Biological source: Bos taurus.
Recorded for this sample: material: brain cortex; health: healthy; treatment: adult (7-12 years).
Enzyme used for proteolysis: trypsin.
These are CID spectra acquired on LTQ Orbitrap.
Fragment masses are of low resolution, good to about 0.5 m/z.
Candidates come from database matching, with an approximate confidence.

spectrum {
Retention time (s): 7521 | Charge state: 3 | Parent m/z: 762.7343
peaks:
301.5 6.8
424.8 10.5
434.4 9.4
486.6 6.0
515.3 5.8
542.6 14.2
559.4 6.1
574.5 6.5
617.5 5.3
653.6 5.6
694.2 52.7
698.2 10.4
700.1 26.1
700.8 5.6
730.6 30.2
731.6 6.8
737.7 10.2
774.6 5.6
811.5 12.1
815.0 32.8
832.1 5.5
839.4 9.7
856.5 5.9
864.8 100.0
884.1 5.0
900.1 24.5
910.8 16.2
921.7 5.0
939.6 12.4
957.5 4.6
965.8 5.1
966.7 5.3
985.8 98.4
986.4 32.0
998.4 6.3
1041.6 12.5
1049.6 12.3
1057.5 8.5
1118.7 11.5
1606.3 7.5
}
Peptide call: TSQGNAVNPIWEEEPIVFKK (0.90)
Modified residues: none; Elemental formula: C104H160N26O32; Calculated monoisotopic mass: 2285.1692 Da; Bonds covered: 7 of 19; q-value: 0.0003; From protein: 1-phosphatidylinositol 4,5-bisphosphate phosphodiesterase beta-1 (PLCB1, P10894); Protein positions: 717-736; Taxon: Bos taurus; Observed mass: 2285.181 Da; Order not fixed by the main ion series: T1-S2, N8-W11, E12-K20
Ion assignments:
b6	559.4
y5-NH3	617.5
y18-H2O^3	694.2
y18^3	700.1
y13^2	815.0
y14^2	864.8
y15^2	900.1
y16^2	957.5
y17^2	985.8
y18^2	1049.6
y9	1118.7